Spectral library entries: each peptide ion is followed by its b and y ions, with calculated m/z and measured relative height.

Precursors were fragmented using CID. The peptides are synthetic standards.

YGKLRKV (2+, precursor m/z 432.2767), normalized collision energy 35
221.092 ... 60 "b2"; 246.181 ... 50 "y2"; 309.690 ... 10 "b5^2"; 322.234 ... 440 "y5^2"
349.187 ... 60 "b3"; 350.745 ... 639 "y6^2"; 373.737 ... 999 "b6^2"; 402.282 ... 180 "y3"
462.271 ... 80 "b4"; 515.366 ... 569 "y4"; 618.372 ... 80 "b5"; 643.461 ... 130 "y5"
700.483 ... 170 "y6"; 746.467 ... 30 "b6"

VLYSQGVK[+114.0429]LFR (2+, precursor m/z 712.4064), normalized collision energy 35
213.160 ... 30 "b2"; 322.187 ... 200 "y2"; 376.223 ... 70 "b3"; 417.253 ... 10 "y6^2"
435.271 ... 290 "y3"; 463.255 ... 40 "b4"; 481.283 ... 50 "y7^2"; 524.799 ... 120 "y8^2"
591.314 ... 110 "b5"; 606.330 ... 999 "y9^2"; 648.335 ... 60 "b6"; 662.872 ... 100 "y10^2"
677.409 ... 470 "y4"; 747.404 ... 90 "b7"; 776.478 ... 120 "y5"; 833.499 ... 579 "y6"
961.558 ... 200 "y7"; 989.541 ... 140 "b8"; 1048.590 ... 330 "y8"; 1102.625 ... 120 "b9"
1211.653 ... 150 "y9"; 1249.694 ... 120 "b10"

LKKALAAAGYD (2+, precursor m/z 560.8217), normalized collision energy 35
242.186 ... 170 "b2"; 297.108 ... 310 "y2"; 313.223 ... 20 "b6^2"; 348.742 ... 10 "b7^2"
354.130 ... 140 "y3"; 370.281 ... 70 "b3"; 384.261 ... 80 "b8^2"; 412.771 ... 60 "b9^2"
425.167 ... 270 "y4"; 441.318 ... 170 "b4"; 494.303 ... 999 "b10^2"; 496.204 ... 270 "y5"
504.280 ... 260 "y10^2"; 554.402 ... 300 "b5"; 567.241 ... 40 "y6"; 625.440 ... 480 "b6"
680.325 ... 120 "y7"; 696.477 ... 609 "b7"; 751.362 ... 90 "y8"; 767.514 ... 659 "b8"
824.535 ... 380 "b9"; 879.457 ... 679 "y9"; 987.599 ... 60 "b10"; 1007.552 ... 20 "y10"